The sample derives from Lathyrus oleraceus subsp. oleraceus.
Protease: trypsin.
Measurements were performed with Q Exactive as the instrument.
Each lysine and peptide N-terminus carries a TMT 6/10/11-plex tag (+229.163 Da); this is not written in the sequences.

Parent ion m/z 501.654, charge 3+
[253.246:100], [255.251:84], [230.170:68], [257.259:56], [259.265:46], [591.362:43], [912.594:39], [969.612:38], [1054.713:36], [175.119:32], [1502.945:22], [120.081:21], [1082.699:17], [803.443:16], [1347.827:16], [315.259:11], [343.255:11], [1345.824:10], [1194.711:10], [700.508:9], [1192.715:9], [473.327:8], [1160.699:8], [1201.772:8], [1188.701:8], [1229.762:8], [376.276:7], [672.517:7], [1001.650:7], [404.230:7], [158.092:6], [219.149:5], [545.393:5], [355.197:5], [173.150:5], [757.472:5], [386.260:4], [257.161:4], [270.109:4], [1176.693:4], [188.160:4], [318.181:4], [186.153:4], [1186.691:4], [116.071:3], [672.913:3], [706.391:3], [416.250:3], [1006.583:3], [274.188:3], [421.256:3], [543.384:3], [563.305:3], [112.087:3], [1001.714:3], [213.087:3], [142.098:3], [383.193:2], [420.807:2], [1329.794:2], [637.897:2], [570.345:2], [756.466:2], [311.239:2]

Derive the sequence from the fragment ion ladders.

The uncharged mass of the precursor at m/z 501.654 (3+) is 1501.940 Da.

From the C-terminus, the y series, with water plus one proton (19.018) as its origin:
y1 175.119: +156.101 = R
y2 274.188: +99.069 = V
y3 421.256: +147.068 = F
y5 591.362: +170.106 = a gap that may be A + V, or G + L/I (this step gives no order)
y6 706.391: +115.029 = D
y7 803.443: +97.052 = P
y8 1160.699: +357.256 = K(+229.16)
Spacing between the final y ion and MH+: 342.25 = L/I with the terminal +229.16

Reading the b ions from the N-terminus, with a proton (1.007) as the start:
b1 343.255: +342.248 = L/I with the terminal +229.16
b2 700.508: +357.253 = K(+229.16)
b4 912.594: +212.086 = a gap that may be D + P (this step gives no order)
b5 969.612: +57.018 = G
b6 1082.699: +113.087 = L/I
b7 1229.762: +147.063 = F
Interval from the last b ion to the full peptide (MH+ less H2O): 255.17 = a gap that may be R + V (this step gives no order)

The matching peptide is IKPDGIFVR; 1501.939 Da is its calculated mass. These steps cannot tell L from I.

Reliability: 99%
Identified fragments: 112.087 -> Imm-R-17, 120.081 -> Imm-F, 158.092 -> y(1)-17, 175.119 -> y(1), 230.170 -> tag ion, 257.161 -> y(2)-17, 270.109 -> internal PDG, 274.188 -> y(2), 315.259 -> a(1), 318.181 -> internal GIF, 343.255 -> b(1), 383.193 -> internal PDGI, 404.230 -> y(3)-17, 421.256 -> y(3), 570.345 -> internal KPD, 591.362 -> y(5), 672.517 -> a(2), 700.508 -> b(2), 706.391 -> y(6), 803.443 -> y(7), 912.594 -> b(4), 969.612 -> b(5), 1082.699 -> b(6), 1160.699 -> y(8), 1201.772 -> a(7), 1229.762 -> b(7), 1502.945 -> prec